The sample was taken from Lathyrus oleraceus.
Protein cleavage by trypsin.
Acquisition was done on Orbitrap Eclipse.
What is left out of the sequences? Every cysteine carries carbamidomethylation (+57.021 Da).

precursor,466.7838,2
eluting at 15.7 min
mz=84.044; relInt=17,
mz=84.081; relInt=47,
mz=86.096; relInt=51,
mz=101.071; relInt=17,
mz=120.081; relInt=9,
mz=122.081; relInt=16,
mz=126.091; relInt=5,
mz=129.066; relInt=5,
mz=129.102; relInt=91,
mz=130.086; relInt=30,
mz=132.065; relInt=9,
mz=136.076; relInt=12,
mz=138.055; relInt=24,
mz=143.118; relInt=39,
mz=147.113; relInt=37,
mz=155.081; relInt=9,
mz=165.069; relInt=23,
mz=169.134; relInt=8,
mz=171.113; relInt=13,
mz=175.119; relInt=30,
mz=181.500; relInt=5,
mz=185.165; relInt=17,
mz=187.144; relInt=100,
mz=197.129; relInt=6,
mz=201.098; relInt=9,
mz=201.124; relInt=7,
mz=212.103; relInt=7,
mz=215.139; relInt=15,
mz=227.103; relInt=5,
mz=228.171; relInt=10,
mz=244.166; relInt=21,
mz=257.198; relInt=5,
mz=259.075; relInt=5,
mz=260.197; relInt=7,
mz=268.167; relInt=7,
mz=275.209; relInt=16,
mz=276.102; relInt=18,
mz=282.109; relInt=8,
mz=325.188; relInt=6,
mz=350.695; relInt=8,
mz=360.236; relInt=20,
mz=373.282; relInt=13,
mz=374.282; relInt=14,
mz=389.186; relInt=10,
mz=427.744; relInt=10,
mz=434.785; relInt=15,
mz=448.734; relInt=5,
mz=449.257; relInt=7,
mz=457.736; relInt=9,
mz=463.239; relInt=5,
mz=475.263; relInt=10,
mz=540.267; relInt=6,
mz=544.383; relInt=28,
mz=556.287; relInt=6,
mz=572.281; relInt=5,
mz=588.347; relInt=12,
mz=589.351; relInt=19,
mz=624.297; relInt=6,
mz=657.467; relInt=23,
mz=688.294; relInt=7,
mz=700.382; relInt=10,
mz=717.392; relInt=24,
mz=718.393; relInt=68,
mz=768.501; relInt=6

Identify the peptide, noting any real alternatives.
M[Oxidation]QIGIVKK
Posterior probability: 0.99

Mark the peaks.
147.113 -> y1 +K | 275.209 -> y2 +K | 544.383 -> y5 +GIV | 657.467 -> y6 +I | 276.102 -> b2 +M[Oxidation]Q | 389.186 -> b3 +I | 129.102 -> y1-H2O | 130.086 -> y1-NH3 | 257.198 -> y2-H2O | 768.501 -> y7-NH3 | 212.103 -> b2-CH4SO | 259.075 -> b2-NH3 | 325.188 -> b3-CH4SO | 434.785 -> precursor-CH4SO++ | 84.044 -> Q-NH3 immonium | 84.081 -> K-NH3 immonium | 86.096 -> L/I immonium | 101.071 -> Q immonium

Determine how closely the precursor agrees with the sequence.
m/z calculated: 466.7835. Resulting error: +0.6 ppm.